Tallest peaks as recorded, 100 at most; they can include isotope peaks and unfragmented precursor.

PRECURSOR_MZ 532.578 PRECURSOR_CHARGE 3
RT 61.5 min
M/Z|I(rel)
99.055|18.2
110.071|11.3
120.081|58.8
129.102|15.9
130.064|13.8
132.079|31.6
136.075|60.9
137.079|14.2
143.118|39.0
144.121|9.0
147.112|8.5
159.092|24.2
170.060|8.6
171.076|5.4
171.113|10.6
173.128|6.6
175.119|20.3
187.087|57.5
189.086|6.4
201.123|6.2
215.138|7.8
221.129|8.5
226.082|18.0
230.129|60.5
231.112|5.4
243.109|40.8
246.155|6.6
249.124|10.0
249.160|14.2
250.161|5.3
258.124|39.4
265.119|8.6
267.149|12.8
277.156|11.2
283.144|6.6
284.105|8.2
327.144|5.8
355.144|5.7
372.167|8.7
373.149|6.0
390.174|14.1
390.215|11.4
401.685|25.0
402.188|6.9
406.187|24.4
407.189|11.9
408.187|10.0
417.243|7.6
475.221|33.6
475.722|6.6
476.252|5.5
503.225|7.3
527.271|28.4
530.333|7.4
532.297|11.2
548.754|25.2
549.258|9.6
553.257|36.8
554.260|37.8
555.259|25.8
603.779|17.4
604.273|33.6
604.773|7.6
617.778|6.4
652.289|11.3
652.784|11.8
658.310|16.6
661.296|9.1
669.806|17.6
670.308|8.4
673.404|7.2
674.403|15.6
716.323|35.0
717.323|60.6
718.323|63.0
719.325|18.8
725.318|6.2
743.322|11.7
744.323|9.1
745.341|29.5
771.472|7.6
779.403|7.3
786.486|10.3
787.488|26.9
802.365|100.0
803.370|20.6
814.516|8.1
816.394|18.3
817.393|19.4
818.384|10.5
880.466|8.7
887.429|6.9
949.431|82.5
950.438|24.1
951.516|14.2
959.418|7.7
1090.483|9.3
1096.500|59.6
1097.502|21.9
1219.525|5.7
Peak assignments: 110.071 imm(H), 120.081 imm(F), 159.092 imm(W), 175.119 y1, 230.129 a2, 243.109 NQ internal, 258.124 b2, 355.144 b3-NH3, 372.167 b3, 401.685 y7++, 402.188 y7++ isotope, 475.221 y8++, 475.722 y8++ isotope, 527.271 y4, 548.754 y9++, 549.258 y9++ isotope, 603.779 y10-H2O++, 604.273 y10-NH3++, 604.773 y10-NH3++ isotope, 658.310 y5, 661.296 y11-NH3++, 669.806 y11++, 670.308 y11++ isotope, 745.341 y6, 802.365 y7, 803.370 y7 isotope, 949.431 y8, 950.438 y8 isotope, 1096.500 y9, 1097.502 y9 isotope
Peptide: AWNQFFGSMHNTR (confidence 0.99)
Mods: none | Share of listed intensity explained: 44% | Bond coverage: 9 of 12 | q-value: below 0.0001 | Protein match: Inner membrane complex protein IMC2A (IMC2A, S8G6H2) | Neutral mass: 1594.712 Da | Order taken from the database: A1-W2, H10-T12

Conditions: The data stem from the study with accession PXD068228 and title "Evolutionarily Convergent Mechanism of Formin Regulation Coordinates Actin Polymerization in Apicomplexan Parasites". The sample was sourced from Toxoplasma gondii ME49. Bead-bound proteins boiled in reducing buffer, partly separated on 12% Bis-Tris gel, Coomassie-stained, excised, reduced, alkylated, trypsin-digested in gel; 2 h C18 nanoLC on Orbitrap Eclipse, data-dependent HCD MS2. Conditions of this sample: strain: ME49; extract: in-gel tryptic digest. Digestion enzyme: trypsin. Note that the instrument was Orbitrap Eclipse.